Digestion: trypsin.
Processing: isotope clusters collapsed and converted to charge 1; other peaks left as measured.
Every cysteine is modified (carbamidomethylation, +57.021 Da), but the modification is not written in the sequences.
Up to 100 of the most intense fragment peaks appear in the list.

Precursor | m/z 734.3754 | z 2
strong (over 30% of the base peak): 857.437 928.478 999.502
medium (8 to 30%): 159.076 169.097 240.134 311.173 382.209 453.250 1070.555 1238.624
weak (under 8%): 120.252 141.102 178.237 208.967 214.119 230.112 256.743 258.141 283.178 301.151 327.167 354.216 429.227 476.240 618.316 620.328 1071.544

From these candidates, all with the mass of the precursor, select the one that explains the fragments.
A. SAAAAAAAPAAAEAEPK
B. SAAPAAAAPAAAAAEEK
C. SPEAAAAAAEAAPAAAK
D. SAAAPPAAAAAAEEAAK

B (SAAPAAAAPAAAAAEEK). Looking at matched b and y ions, we get 4 for A, 11 for B, 0 for C and 6 for D.

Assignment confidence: firm, 99%
Fragment ions: 141.10 (AP-CO internal); 159.08 (b2); 169.10 (AP internal); 214.12 (AAA internal); 230.11 (b3); 240.13 (AAP internal); 258.14 (y2-H2O); 311.17 (AAPA internal); 327.17 (b4); 382.21 (PAAAA internal); 429.23 (y9 2+); 453.25 (PAAAAA internal); 476.24 (y4); 618.32 (y6); 857.44 (y9); 928.48 (y10); 999.50 (y11); 1070.56 (y12); 1238.62 (y14)